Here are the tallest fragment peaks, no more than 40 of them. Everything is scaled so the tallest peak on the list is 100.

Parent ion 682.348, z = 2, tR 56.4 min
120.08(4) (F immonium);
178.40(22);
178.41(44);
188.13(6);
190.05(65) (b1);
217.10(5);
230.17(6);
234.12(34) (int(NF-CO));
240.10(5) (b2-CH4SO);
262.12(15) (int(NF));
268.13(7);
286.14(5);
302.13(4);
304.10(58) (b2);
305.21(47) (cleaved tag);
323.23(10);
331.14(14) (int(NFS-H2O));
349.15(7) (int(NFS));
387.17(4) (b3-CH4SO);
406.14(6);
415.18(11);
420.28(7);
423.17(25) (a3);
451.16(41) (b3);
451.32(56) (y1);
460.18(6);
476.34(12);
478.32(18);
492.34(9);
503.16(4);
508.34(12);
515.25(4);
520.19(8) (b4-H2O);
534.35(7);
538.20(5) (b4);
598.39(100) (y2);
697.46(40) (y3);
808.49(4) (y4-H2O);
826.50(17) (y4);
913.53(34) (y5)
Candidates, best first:
1) [Acetyl]-M[Oxidation]NFSEVFK[TMTpro] [confident, 99%]
Modified residues: acetylation on the N-terminus, oxidation on M1 and a TMTpro tag on K8
Intensity explained: 74%
Cleavages seen: 7 of 7
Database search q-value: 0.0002
Source protein: WD repeat-containing protein WRAP73 (WRAP73, Q9P2S5)
Organism: Homo sapiens
Measured neutral mass: 1362.681 Da
Order not shown by the fragments: none

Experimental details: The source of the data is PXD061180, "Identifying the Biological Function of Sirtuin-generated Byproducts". organism=Homo sapiens. Recorded for this sample: strain: HCT116; material: cell lysate; extract: soluble fraction after 48-58 °C heat gradient; multiplexed treatments: water control, O-acetyl-ADP-ribose, ADP-ribose, nicotinamide, NAD, AMP (1 mM each). Peptides were produced with trypsin as the protease. Fragmentation: HCD; instrument: Orbitrap Fusion Lumos.